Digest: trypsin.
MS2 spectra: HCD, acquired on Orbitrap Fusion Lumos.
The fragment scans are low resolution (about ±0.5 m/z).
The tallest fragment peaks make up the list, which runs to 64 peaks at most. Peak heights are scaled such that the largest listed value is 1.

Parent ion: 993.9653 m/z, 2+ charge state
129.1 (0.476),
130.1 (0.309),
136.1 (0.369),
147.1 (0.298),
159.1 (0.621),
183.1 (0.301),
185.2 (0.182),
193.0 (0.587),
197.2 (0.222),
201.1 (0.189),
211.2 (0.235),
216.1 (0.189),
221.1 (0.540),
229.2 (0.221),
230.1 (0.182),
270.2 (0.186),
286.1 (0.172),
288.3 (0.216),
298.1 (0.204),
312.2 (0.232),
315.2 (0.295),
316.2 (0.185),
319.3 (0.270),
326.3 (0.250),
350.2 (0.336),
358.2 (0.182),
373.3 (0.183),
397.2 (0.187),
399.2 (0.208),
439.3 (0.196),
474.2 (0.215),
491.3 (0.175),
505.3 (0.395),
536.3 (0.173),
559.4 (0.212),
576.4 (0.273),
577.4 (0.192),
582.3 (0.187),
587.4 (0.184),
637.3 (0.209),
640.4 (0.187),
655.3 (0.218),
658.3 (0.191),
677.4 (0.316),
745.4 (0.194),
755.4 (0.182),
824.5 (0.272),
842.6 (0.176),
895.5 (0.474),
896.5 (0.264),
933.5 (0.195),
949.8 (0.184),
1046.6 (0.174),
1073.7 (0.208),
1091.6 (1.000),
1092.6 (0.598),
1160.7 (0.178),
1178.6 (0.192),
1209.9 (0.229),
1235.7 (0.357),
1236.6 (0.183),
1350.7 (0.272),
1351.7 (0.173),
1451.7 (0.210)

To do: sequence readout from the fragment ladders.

The neutral mass of the precursor (m/z 993.9653, 2+) is 1985.916 Da.

y fragments, read from the C-terminus, starting with one water and one proton (19.018):
y1 147.1: +128.1 = K/Q
y3 319.3: +172.2 = perhaps A + T, or D + G (order unknown)
y4 505.3: +186.0 = W
y5 576.4: +71.1 = A
y6 677.4: +101.0 = T
y7 824.5: +147.1 = F
y8 895.5: +71.0 = A
y10 1091.6: +196.1 = perhaps P + V (order unknown)
y11 1178.6: +87.0 = S
y12 1235.7: +57.1 = G
y13 1350.7: +115.0 = D
y14 1451.7: +101.0 = T
Delta (MH+ - last y): 535.2 = a stretch of undetermined residues

Starting from a proton (1.007), the b series reads from the N-terminus:
b2 221.1: +220.1 = perhaps G + Y (order unknown)
b3 350.2: +129.1 = E
b4 536.3: +186.1 = W
b5 637.3: +101.0 = T

So far the sequence reads (220.1 Da)EWTDGS(196.1 Da)AFTAW(172.2 Da)(K/Q), with masses in place of the unread parts.

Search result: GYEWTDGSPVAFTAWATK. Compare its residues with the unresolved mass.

The gap of 220.1 is GY, calculated 220.085.
The gap of 196.1 is PV, calculated 196.121.
The gap of 172.2 is AT, calculated 172.085.
The peptide's calculated mass is 1985.916 Da.

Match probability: 99%
Peak annotations:
1091.6 y10
159.1 W immonium
193.0 a2
221.1 b2
129.1 y1-H2O
895.5 y8
505.3 y4
136.1 Y immonium
1235.7 y12
350.2 b3
677.4 y6
147.1 y1
576.4 y5
824.5 y7
1350.7 y13
319.3 y3
559.4 y5-NH3
1451.7 y14
637.3 b5
1073.7 y10-H2O
1178.6 y11
1236.6 y12 isotope
1160.7 y11-H2O
536.3 b4
1351.7 y13 isotope